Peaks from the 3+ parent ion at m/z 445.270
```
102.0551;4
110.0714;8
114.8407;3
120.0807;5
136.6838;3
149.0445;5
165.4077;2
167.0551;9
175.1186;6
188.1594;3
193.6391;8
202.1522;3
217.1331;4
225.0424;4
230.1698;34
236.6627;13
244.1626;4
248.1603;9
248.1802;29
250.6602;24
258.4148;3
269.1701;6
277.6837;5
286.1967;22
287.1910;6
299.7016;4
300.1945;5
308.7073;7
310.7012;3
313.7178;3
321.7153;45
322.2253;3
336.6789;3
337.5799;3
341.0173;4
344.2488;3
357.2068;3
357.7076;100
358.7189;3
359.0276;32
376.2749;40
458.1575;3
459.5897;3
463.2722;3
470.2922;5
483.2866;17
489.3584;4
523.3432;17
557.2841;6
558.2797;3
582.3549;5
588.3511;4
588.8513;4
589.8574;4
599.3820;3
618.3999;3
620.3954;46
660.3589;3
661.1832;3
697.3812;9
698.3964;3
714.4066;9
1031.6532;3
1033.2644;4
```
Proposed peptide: [+229.1629]-RNVDPFK[+229.1629] - 0.99
Mods: a TMT 6/10/11-plex tag on the N-terminus and a TMT 6/10/11-plex tag on K7
Elemental formula: C55[13C]8H102N14[15N]2O15
Monoisotopic mass: 1332.7920 Da
Matched intensity: 50%
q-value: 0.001
Organism: Mus musculus
Neutral mass: 1332.788 Da
Peak labels: 357.7076 [b4(2+)] | 620.3954 [y3] | 376.2749 [y1] | 230.1698 [cleaved tag] | 250.6602 [b2(2+)] | 523.3432 [y2] | 483.2866 [b2-17] | 714.4066 [b4] | 697.3812 [b4-17] | 193.6391 [b1(2+)] | 582.3549 [b3-17] | 300.1945 [b3(2+)] | 120.0807 [F immonium] | 310.7012 [y3(2+)] | 599.3820 [b3]

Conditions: Taxonomy: Mus musculus. Primary mouse lung fibroblasts were adapted for two weeks to different temperatures and medium osmolarities to study proteome and phosphoproteome adaptation to changes in water potential. Ten samples (five conditions in duplicate) were TMT-labelled, pooled and fractionated. The sample: material: primary lung fibroblasts; tmt channels: control, hypoosmotic, hyperosmotic, low temperature, high temperature (duplicates) mixed in one run. Protease used: trypsin. Spectra were recorded on Q Exactive using HCD fragmentation.